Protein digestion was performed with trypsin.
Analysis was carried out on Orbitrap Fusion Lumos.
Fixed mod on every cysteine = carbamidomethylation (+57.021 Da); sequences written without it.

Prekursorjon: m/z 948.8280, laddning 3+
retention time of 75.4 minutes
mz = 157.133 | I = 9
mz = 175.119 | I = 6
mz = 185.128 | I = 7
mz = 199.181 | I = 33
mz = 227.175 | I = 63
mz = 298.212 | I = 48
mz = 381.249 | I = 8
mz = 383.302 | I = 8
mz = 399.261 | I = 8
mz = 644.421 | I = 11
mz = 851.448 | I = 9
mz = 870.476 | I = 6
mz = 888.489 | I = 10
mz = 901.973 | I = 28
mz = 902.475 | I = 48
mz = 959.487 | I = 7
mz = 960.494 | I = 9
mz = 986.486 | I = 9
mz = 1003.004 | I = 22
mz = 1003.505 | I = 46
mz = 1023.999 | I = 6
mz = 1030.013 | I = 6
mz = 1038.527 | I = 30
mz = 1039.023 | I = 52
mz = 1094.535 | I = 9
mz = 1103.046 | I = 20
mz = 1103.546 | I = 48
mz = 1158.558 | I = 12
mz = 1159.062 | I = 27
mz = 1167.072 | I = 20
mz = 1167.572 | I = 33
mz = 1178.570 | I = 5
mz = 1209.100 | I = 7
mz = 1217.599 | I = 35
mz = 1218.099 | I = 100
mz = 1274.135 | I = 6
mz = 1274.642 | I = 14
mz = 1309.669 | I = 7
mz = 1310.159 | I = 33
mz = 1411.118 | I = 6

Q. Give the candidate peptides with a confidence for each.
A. LLAITQEASDTSWQALIDEDRLLSR
Chance of being right: 99%
Other possibilities: none

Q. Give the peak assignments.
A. 157.13 int. LA-CO, 175.12 y1, 185.13 int. LA, 199.18 a2, 227.18 b2, 298.21 b3, 399.26 int. LAIT, 644.42 y5, 851.45 y14++, 870.48 y7-H2O, 888.49 y7, 901.97 y15++, 902.48 y15++ iso1, 959.49 y16++, 986.49 y8-NH3, 1003.00 y17++, 1003.51 y8, 1030.01 y18-NH3++, 1038.53 y18++, 1039.02 y18++ iso1, 1094.54 y19-NH3++, 1103.05 y19++, 1103.55 y19++ iso1, 1158.56 y20-NH3++, 1159.06 y20-NH3++ iso1, 1167.07 y20++, 1167.57 y20++ iso1, 1217.60 y21++, 1274.14 y22++, 1274.64 y22++ iso1, 1309.67 y23++

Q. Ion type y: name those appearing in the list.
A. y1, y5, y7, y8, y14, y15, y16, y17, y18, y19, y20, y21, y22 and y23.

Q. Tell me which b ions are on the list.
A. b2 and b3.